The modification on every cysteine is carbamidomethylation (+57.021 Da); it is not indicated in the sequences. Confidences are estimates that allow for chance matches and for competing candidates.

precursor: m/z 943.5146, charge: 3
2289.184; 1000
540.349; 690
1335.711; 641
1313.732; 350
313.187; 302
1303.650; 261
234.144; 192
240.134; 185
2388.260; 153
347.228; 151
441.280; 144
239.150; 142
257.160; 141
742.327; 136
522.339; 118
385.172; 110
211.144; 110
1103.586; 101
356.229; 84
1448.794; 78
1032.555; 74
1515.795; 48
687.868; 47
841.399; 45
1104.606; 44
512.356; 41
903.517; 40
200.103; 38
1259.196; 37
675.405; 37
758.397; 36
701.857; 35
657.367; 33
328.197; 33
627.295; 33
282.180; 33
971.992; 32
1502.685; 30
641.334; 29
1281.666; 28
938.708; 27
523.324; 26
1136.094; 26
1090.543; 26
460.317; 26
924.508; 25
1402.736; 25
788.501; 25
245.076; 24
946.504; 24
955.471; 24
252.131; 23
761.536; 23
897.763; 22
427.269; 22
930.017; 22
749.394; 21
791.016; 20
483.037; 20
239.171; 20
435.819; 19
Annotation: 200.103 AQ internal, 211.144 LP internal, 234.144 y_2, 245.076 ED internal, 257.160 QK internal, 282.180 PLA internal, 313.187 b_3, 328.197 AQK internal, 347.228 y_3, 356.229 QKV internal, 385.172 PTAD internal, 427.269 AQKV internal, 441.280 b_4, 460.317 y_4, 512.356 a_5, 522.339 b_5-H2O, 523.324 b_5-NH3, 540.349 b_5, 657.367 y_12^2, 675.405 y_6, 701.857 b_13^2, 749.394 b_14-H2O^2, 758.397 b_14^2, 788.501 y_7, 903.517 y_8, 924.508 b_9, 1032.555 y_9, 1103.586 y_10, 1136.094 y_21-H2O^2, 1303.650 b_12, 1313.732 y_12, 1402.736 b_13, 1515.795 b_14, 2289.184 y_21, 2388.260 y_22
First choice: LAQKVPTADLEDVLPLAEDITNILSK, carrying a sodium ion in place of a proton (+21.982 Da) at an undetermined site (0.90)
From protein: Vitamin D-binding protein (GC, P02774) | Position in protein: 239-264

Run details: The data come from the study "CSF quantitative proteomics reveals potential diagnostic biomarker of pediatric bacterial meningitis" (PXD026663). The sample was obtained from Homo sapiens. Recorded for this sample: material: cerebrospinal fluid. Protein cleavage by trypsin. Data were collected on Q Exactive. Fragments with a clear isotope pattern were recalculated as singly charged ions.